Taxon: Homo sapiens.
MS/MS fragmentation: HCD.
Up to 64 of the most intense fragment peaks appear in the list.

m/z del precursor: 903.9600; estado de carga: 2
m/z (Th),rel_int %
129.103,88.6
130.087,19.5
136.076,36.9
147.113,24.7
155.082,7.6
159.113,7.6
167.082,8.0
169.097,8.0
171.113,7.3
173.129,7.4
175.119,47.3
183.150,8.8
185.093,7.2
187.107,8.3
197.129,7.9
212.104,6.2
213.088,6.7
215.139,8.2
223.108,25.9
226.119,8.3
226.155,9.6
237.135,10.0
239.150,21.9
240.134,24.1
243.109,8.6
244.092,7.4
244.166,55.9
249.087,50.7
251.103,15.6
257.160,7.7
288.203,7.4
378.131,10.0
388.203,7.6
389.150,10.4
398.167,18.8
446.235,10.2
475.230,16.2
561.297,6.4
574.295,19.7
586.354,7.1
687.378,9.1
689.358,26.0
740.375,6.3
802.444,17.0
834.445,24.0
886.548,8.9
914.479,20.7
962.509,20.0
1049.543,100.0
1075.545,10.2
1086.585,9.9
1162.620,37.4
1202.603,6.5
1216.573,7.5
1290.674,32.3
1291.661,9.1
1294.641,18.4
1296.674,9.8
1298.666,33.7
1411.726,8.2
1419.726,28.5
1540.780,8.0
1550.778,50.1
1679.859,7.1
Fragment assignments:
175.119: y1 +R
446.235: y4 +AAE
574.295: y5 +Q
687.378: y6 +L
834.445: y7 +F
962.509: y8 +Q
1049.543: y9 +S
1162.620: y10 +I
1290.674: y11 +Q
1419.726: y12 +E
1550.778: y13 +M
257.160: b2 +KQ
388.203: b3 +M
239.150: b2-H2O
240.134: b2-NH3
740.375: b6-H2O
389.150: QME internal
Sequences that fit: {"KQMEQISQFLQAAER": "confident, 99%"}
Modified residues: none
Calculated mass: 1805.9094 Da
Cleavages seen: 11 of 14
From protein: Transgelin-2 (TAGLN2, P37802)
Location: 88-102
Observed mass: 1805.905 Da